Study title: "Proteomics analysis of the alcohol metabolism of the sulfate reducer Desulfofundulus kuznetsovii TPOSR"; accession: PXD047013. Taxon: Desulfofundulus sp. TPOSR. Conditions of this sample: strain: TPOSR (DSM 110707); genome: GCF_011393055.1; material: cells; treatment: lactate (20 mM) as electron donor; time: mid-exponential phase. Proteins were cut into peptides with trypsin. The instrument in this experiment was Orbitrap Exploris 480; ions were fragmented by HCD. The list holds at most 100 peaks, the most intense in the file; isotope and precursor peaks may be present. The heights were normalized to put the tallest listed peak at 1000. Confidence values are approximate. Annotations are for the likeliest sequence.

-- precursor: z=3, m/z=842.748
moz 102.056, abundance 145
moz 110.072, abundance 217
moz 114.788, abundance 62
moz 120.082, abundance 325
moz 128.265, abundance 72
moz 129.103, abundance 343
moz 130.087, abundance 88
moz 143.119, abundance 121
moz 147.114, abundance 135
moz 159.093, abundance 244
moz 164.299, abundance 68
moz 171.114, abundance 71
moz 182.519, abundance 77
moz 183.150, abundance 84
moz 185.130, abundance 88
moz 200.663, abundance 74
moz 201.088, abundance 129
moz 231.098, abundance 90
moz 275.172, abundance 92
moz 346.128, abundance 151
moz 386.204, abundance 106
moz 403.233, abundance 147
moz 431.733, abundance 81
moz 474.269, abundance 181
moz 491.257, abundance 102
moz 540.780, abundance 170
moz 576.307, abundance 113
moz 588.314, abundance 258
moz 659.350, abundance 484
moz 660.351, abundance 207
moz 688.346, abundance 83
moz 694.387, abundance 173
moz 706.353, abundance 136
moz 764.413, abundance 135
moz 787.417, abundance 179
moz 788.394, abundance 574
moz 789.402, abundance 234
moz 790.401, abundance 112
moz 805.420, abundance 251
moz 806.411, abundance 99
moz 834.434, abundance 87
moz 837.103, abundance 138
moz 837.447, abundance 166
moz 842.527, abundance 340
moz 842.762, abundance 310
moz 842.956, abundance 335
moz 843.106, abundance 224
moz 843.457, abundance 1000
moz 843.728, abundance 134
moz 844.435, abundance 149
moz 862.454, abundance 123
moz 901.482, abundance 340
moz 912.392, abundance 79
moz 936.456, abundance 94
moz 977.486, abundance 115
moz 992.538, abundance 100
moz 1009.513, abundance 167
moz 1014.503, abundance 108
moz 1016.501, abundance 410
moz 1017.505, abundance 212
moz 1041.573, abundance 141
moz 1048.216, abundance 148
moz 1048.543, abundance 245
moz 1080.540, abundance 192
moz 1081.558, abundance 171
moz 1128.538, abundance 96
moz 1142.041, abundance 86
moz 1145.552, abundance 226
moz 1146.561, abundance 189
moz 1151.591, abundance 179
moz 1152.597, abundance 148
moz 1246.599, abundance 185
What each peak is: 147.114: y1, 275.172: y2, 403.233: y3, 474.269: y4, 588.314: y5, 659.350: y6, 788.394: y7, 901.482: y8, 1016.501: y9, 1145.552: y10, 1246.599: y11, 706.353: b6, 805.420: b7, 862.454: b8, 431.733: b8²⁺, 1009.513: b9, 1080.540: b10, 540.780: b10²⁺, 1151.591: b11, 576.307: b11²⁺, 129.103: y1-H2O, 130.087: y1-NH3, 386.204: y3-NH3, 1128.538: y10-NH3, 1142.041: y21-NH3²⁺, 688.346: b6-H2O, 787.417: b7-H2O, 844.435: b8-H2O, 102.056: a1, 201.088: internal AE, 231.098: internal ET, 346.128: internal TED, 110.072: imm H, 120.082: imm F, 660.351: y6 isotope, 789.402: y7 isotope, 790.401: y7 2nd isotope, 1017.505: y9 isotope, 1146.561: y10 isotope, 1152.597: b11 isotope
Match: EPHQTLVGFAAETEDLEANAQQK
Posterior probability: 99%
Modified residues: none
Elemental formula: C108H168N30O40
Monoisotopic mass: 2525.2034 Da
Explained intensity: 59%
Bond coverage: 17 of 22
Observed mass: 2525.222 Da